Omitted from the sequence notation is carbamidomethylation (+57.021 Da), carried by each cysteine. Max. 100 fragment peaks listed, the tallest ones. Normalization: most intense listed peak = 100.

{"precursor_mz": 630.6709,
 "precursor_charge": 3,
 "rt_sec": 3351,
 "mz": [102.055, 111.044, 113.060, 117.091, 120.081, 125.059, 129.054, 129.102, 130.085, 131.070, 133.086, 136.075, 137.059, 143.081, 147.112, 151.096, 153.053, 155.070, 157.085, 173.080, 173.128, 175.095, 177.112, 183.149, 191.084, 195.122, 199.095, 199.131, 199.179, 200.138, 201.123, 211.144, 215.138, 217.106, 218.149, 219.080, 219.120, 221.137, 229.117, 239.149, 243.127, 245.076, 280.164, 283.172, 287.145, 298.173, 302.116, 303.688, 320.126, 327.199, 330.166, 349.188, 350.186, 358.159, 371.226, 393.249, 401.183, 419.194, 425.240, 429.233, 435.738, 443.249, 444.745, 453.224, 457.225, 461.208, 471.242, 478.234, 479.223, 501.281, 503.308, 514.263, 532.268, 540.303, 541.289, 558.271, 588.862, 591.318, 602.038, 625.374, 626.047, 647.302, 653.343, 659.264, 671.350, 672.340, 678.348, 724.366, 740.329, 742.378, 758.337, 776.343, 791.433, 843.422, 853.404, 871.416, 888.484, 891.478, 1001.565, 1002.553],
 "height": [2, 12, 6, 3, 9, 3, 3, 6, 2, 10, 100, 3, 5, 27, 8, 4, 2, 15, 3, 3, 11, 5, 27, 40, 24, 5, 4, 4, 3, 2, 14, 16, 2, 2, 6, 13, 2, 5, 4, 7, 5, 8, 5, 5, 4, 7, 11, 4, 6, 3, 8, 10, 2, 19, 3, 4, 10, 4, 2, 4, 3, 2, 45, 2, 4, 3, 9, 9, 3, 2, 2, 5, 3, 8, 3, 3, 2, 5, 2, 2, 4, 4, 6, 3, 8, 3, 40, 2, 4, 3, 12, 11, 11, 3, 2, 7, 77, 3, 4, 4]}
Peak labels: 102.055 E immonium | 129.102 y1-H2O | 130.085 y1-NH3 | 147.112 y1 | 175.095 y3(2+) | 183.149 internal-LP-CO | 191.084 a2 | 200.138 y2-H2O | 201.123 y2-NH3 | 211.144 internal-LP | 218.149 y2 | 219.080 b2 | 229.117 internal-LD | 245.076 internal-DE | 280.164 internal-PIS-H2O | 298.173 internal-PIS | 302.116 b3-H2O | 320.126 b3 | 330.166 internal-SIE | 349.188 y3 | 358.159 internal-LDE | 401.183 b4-H2O | 419.194 b4 | 429.233 internal-TVLD | 435.738 y8-H2O(2+) | 443.249 internal-ISIE | 444.745 y8(2+) | 457.225 internal-VLDE | 461.208 y4-NH3 | 471.242 internal-LDEL | 478.234 y4 | 501.281 y9(2+) | 514.263 b5-H2O | 540.303 internal-PISIE | 591.318 y5 | 647.302 b6 | 671.350 y12-NH3(2+) | 678.348 y6 | 758.337 b7-H2O | 776.343 b7 | 791.433 y7 | 871.416 b8-H2O | 888.484 y8 | 1001.565 y9
Matches: {"SMTVLDELLPISIEMAK": 0.99}
Molecular formula: C83H144N18O27S2; Error: +1.0 ppm; Intensity explained: 58%; Cleavages seen: 14 of 16; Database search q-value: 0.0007; Observed mass: 1888.991 Da; Order not fixed by the main ion series: S1-M2, L5-D6

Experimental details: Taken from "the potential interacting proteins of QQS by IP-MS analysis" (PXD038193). The sample derives from Arabidopsis thaliana. Conditions of this sample: material: anthers; time: flower stage 12-15; genotype: QQS overexpression (35S:QQS-Flag); extract: anti-FLAG immunoprecipitation. Enzymatic digestion was performed using trypsin. The measurements used LTQ as the mass spectrometer and HCD for fragmentation.